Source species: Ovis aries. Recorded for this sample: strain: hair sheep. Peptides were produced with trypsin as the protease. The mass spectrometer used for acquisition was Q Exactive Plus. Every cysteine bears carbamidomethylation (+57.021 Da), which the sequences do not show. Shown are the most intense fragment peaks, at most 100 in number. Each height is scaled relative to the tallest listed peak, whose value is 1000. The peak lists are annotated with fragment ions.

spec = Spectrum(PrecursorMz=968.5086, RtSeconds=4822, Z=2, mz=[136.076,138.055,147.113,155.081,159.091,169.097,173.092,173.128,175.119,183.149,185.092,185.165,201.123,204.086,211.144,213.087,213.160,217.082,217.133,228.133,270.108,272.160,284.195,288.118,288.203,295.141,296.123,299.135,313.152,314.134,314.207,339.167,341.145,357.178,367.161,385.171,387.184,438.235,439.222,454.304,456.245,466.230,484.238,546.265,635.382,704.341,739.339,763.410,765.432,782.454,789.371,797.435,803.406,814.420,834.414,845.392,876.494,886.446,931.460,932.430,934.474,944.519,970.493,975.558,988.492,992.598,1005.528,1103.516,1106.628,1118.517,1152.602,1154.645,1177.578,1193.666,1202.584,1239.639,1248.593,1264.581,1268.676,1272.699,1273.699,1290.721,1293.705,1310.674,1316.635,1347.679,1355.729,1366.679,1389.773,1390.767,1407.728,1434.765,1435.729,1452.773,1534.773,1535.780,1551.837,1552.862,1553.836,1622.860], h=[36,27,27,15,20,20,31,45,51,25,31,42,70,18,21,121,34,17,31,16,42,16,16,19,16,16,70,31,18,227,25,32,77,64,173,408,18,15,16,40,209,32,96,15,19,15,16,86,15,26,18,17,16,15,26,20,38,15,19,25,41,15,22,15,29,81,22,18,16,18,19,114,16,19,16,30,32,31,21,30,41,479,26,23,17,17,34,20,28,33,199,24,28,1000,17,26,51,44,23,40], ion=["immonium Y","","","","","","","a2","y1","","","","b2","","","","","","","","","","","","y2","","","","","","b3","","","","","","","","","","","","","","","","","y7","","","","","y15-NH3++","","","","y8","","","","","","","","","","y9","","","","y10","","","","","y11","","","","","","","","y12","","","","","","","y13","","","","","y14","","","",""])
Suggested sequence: SLLSQPASFELPGYSALR
Confidence: 90%
PTMs: none | Formula: C88H138N22O27 | Bonds covered: 12 of 17 | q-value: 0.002 | Stretches of unproven order: S1-L2, P12-A16